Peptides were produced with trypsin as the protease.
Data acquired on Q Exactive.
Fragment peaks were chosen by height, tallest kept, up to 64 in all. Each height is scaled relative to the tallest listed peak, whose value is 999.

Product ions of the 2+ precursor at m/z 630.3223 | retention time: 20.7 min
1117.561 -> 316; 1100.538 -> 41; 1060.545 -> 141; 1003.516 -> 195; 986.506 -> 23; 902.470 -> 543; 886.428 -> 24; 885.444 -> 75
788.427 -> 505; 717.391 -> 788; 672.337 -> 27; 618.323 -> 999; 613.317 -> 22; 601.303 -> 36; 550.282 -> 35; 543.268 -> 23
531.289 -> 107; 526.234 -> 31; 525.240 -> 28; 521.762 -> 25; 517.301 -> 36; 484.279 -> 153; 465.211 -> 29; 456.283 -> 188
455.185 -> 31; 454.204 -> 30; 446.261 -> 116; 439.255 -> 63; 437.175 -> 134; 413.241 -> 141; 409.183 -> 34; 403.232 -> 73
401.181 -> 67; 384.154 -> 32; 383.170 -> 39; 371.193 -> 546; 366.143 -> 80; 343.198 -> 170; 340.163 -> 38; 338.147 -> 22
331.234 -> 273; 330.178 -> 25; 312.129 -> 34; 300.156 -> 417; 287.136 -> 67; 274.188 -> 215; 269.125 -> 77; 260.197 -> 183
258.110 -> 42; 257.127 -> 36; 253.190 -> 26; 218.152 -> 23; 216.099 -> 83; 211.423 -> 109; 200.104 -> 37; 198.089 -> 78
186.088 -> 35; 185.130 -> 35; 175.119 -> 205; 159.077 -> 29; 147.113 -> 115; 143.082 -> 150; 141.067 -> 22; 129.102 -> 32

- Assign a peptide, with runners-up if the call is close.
  AAGGTNAVSQEVR (99%)

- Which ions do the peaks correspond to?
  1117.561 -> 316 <y11>; 1100.538 -> 41 <y11-NH3>; 1060.545 -> 141 <y10>; 1003.516 -> 195 <y9>; 986.506 -> 23 <none>; 902.470 -> 543 <y8>; 886.428 -> 24 <none>; 885.444 -> 75 <y8-NH3>
788.427 -> 505 <y7>; 717.391 -> 788 <y6>; 672.337 -> 27 <none>; 618.323 -> 999 <y5>; 613.317 -> 22 <none>; 601.303 -> 36 <none>; 550.282 -> 35 <y11-H2O 2+>; 543.268 -> 23 <none>
531.289 -> 107 <y4>; 526.234 -> 31 <none>; 525.240 -> 28 <b7-H2O>; 521.762 -> 25 <none>; 517.301 -> 36 <none>; 484.279 -> 153 <none>; 465.211 -> 29 <none>; 456.283 -> 188 <none>
455.185 -> 31 <b6-NH3>; 454.204 -> 30 <b6-H2O>; 446.261 -> 116 <none>; 439.255 -> 63 <none>; 437.175 -> 134 <none>; 413.241 -> 141 <none>; 409.183 -> 34 <none>; 403.232 -> 73 <y3>
401.181 -> 67 <none>; 384.154 -> 32 <none>; 383.170 -> 39 <none>; 371.193 -> 546 <none>; 366.143 -> 80 <none>; 343.198 -> 170 <none>; 340.163 -> 38 <b5-H2O>; 338.147 -> 22 <none>
331.234 -> 273 <none>; 330.178 -> 25 <none>; 312.129 -> 34 <none>; 300.156 -> 417 <none>; 287.136 -> 67 <int TNA>; 274.188 -> 215 <y2>; 269.125 -> 77 <int TNA-H2O>; 260.197 -> 183 <none>
258.110 -> 42 <int QE>; 257.127 -> 36 <b4>; 253.190 -> 26 <none>; 218.152 -> 23 <none>; 216.099 -> 83 <int TN>; 211.423 -> 109 <none>; 200.104 -> 37 <b3>; 198.089 -> 78 <int TN-H2O>
186.088 -> 35 <int NA>; 185.130 -> 35 <none>; 175.119 -> 205 <y1>; 159.077 -> 29 <int GT>; 147.113 -> 115 <none>; 143.082 -> 150 <b2>; 141.067 -> 22 <int GT-H2O>; 129.102 -> 32 <none>

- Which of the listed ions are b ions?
  b2, b3 and b4.

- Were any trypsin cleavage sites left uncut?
  Zero missed sites.